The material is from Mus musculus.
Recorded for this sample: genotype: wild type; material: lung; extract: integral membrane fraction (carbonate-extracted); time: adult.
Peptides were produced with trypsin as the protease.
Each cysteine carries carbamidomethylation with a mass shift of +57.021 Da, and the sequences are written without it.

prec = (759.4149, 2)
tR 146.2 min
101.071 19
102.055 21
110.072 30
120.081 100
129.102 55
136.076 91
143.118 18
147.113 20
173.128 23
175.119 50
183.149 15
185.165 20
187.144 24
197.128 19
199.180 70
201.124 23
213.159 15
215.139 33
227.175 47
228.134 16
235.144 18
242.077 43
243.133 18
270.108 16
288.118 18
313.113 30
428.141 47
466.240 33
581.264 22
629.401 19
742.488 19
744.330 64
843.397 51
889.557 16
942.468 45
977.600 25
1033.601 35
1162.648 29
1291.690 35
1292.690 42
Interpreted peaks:
m/z 147.113: y1
m/z 977.600: y9
m/z 242.077: b3
m/z 313.113: b4
m/z 428.141: b5
m/z 129.102: y1-H2O
m/z 201.124: y2-NH3
m/z 120.081: imm F
What it could be: {"SN(-nh3)GADLTAFLTLLAK": "40%"}